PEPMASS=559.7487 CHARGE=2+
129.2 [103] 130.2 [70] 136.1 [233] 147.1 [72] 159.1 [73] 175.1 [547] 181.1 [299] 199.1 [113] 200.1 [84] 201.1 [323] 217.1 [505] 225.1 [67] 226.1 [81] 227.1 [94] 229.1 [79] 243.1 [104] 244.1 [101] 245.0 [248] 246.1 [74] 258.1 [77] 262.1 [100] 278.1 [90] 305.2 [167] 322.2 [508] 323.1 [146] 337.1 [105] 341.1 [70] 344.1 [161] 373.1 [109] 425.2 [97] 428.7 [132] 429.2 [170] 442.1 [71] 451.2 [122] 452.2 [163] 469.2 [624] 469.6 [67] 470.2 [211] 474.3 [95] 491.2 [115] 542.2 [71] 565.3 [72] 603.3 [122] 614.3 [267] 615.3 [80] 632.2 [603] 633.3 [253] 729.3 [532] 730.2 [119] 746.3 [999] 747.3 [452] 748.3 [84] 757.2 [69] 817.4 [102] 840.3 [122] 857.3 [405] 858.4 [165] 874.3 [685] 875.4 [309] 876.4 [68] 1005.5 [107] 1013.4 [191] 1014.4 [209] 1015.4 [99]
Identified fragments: 136.1 (imm Y); 175.1 (y1); 217.1 (a2); 227.1 (b2-H2O); 245.0 (b2); 305.2 (y2-NH3); 322.2 (y2); 373.1 (b3); 451.2 (y3-H2O); 452.2 (y3-NH3); 469.2 (y3); 614.3 (y4-H2O); 632.2 (y4); 633.3 (y4 iso1); 729.3 (y5-NH3); 730.2 (y5-NH3 iso1); 746.3 (y5); 747.3 (y5 iso1); 857.3 (y6-NH3); 858.4 (y6-NH3 iso1); 874.3 (y6); 875.4 (y6 iso1)
Likeliest peptide: DEQNYFFR
Certainty: 99%
Next best: n/a
Elemental formula: C51H67N13O16
Mass error: -0.0 ppm
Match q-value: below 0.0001
Measured neutral mass: 1117.483 Da

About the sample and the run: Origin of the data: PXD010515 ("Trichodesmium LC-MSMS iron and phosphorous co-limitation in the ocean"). The sample originates from Trichodesmium erythraeum IMS101. Sample conditions: strain: IMS101. Protein cleavage by trypsin. The instrument used was Orbitrap Fusion. Low-resolution MS/MS; allow 0.5 m/z on fragment masses.